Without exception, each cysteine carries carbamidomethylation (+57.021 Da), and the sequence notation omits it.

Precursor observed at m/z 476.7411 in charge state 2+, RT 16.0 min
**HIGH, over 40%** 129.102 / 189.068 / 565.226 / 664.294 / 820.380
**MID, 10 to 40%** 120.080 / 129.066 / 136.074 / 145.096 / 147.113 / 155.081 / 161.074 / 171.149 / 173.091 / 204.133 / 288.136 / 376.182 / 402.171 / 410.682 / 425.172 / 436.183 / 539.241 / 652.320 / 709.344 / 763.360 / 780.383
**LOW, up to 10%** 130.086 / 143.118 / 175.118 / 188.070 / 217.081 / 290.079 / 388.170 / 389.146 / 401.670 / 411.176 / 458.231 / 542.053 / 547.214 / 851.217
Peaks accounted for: y1 147.113, y2 204.133, y4 376.182, y5 539.241, y6 652.320, y7 709.344, y8 780.383, b2 173.091, y1-H2O 129.102, y1-NH3 130.086, y8-NH3 763.360, b2-H2O 155.081, a2 145.096, immonium Y 136.074
Putative peptide: ATAGLYGN(+0.98)GK
Estimated probability: 98%
Modifications: deamidation on N8; Molecular formula: C41H65N11O15; Calculated monoisotopic mass: 951.4662 Da; Mass error: +1.6 ppm; Bonds covered: 7 of 9; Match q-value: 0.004; Protein: ATP-dependent RNA helicase DDX1 (CELE_Y55F3BR.1, Q9N341); Protein's organism: Caenorhabditis elegans; Precursor neutral mass: 951.468 Da; Residues whose order the peaks leave open: A1-T2, G7-N8

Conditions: Sample source (organism): Caenorhabditis elegans. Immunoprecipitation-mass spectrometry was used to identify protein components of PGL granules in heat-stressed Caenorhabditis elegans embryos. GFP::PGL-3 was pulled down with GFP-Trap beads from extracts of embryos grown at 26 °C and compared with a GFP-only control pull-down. Sample conditions: material: embryos; treatment: heat stress (26 °C); extract: GFP-Trap immunoprecipitation. Enzyme used for proteolysis: trypsin. Instrument: Orbitrap Exploris 480 (fragmentation by HCD).